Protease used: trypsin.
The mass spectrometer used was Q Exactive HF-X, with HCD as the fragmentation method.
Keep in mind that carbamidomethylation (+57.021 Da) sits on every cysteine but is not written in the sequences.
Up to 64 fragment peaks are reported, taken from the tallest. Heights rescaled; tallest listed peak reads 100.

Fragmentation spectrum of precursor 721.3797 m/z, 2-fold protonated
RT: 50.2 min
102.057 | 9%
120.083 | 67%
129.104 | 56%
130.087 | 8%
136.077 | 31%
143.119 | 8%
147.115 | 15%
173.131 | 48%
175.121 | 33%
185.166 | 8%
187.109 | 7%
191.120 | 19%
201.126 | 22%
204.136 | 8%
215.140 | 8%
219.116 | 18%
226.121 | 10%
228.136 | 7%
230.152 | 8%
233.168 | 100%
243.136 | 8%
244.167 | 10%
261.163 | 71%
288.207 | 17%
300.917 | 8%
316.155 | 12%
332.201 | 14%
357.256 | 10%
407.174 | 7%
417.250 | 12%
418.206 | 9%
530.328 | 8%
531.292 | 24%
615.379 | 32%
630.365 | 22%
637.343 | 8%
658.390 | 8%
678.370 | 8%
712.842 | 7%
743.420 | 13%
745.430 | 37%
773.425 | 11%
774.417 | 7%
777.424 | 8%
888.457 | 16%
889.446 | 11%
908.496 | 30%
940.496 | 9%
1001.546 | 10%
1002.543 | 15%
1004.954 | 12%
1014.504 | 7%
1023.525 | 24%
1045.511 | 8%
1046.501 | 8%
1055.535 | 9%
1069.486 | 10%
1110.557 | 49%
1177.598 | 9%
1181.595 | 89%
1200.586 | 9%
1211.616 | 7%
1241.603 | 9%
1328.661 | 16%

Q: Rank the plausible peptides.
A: IFASDYSQIELR (prob. 99%)

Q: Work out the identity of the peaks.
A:
- 102.057: imm. E
- 120.083: imm. F
- 136.077: imm. Y
- 175.121: y1
- 191.120: int FA-CO
- 215.140: int IE-CO
- 219.116: int FA
- 233.168: a2
- 243.136: int IE
- 261.163: b2
- 288.207: y2
- 332.201: b3
- 417.250: y3
- 745.430: y6
- 908.496: y7
- 1023.525: y8
- 1110.557: y9
- 1181.595: y10
- 1328.661: y11